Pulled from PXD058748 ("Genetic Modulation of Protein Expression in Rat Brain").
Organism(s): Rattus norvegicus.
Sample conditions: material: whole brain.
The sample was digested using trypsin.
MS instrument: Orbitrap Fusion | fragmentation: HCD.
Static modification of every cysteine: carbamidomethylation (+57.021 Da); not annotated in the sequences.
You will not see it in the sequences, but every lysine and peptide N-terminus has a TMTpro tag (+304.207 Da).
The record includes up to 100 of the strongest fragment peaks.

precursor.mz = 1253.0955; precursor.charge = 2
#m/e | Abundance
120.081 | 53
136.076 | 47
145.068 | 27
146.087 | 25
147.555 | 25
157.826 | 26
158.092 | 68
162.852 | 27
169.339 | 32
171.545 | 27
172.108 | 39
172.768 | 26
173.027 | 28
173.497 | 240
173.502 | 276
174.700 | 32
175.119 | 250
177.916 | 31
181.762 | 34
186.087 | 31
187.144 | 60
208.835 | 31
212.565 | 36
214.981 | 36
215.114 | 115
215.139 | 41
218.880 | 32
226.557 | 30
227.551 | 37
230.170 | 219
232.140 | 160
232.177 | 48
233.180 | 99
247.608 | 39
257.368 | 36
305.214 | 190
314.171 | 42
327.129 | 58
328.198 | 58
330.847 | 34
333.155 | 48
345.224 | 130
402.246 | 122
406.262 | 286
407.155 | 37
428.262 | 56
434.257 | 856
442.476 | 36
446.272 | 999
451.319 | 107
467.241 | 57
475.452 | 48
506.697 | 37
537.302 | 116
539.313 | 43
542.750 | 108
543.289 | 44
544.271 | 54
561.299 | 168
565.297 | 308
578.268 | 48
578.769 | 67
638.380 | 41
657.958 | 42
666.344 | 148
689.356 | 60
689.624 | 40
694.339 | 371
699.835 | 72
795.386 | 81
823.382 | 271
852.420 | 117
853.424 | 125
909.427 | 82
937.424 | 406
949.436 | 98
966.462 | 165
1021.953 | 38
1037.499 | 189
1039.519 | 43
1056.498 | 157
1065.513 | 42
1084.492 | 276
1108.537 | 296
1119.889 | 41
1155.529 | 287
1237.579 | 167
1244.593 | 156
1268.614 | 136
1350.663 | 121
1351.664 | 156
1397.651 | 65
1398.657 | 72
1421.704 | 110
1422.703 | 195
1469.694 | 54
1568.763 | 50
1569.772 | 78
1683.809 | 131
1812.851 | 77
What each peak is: immonium F (120.081); immonium Y (136.076); y1-NH3 (158.092); y1 (175.119); internal AN (186.087); internal TI-CO (187.144); y2-NH3 (215.114); internal TI (215.139); y2 (232.140); cleaved tag (305.214); internal ALE (314.171); y3-NH3 (328.198); internal NFA (333.155); y3 (345.224); a1 (406.262); internal YQD (407.155); y4-H2O (428.262); b1 (434.257); y4 (446.272); a2 (537.302); y5-H2O (543.289); y5-NH3 (544.271); y5 (561.299); b2 (565.297); a3 (666.344); y6 (689.356); b3 (694.339); a4 (795.386); b4 (823.382); y7 (852.420); y7 13C (853.424); a5 (909.427); b5 (937.424); y8-NH3 (949.436); y8 (966.462); y9 (1037.499); a6 (1056.498); b6 (1084.492); y10 (1108.537); b7 (1155.529); y11 (1237.579); parent-NH3 2+ (1244.593); b8 (1268.614); y12 (1350.663); y12 13C (1351.664); b9 (1397.651); b9 13C (1398.657); y13 (1421.704); y14 (1568.763); y14 13C (1569.772)
Top hit: EMEENFALEAANYQDTIGR - 99%
Modifications: only the fixed ones | Molecular formula: C101[13C]7H166N26[15N]2O38S | Theoretical neutral mass: 2504.1814 Da | Share of listed intensity explained: 73% | Cleavages seen: 18 of 18 | Species: Rattus norvegicus | Observed mass: 2504.176 Da